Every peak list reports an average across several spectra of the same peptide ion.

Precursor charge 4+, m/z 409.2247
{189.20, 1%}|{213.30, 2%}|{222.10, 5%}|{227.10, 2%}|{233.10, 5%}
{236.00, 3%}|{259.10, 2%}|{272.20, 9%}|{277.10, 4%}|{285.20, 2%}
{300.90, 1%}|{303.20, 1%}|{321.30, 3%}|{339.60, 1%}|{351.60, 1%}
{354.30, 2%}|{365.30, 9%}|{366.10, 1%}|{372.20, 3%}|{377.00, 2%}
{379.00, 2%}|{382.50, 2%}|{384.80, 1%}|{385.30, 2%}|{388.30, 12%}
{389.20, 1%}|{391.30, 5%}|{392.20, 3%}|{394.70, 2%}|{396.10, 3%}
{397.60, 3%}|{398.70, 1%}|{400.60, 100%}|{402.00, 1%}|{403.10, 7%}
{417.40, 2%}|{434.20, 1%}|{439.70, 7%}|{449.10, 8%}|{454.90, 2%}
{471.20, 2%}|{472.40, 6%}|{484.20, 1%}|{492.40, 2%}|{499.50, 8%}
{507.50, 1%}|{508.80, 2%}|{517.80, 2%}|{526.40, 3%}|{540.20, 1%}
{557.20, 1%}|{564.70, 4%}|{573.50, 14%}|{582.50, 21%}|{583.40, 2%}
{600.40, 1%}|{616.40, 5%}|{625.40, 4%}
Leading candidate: RQSVELHSPQSLPR 0.99
Modifications: none; Calculated mass: 1632.8696 Da; Bonds covered: 4 of 13; Species: Rattus norvegicus; Order taken from the database: R1-S3, V4-Q10, P13-R14
Annotated peaks:
- 272.20: y2 +PR
- 385.30: y3 +L
- 472.40: y4 +S
- 372.20: b3 +RQS
- 388.30: b10^3
- 625.40: b11^2 +S
- 449.10: b12-H2O^3

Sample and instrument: Biological source: Rattus norvegicus. Fragmented using CID. The fragment scans are low resolution (about ±0.5 m/z).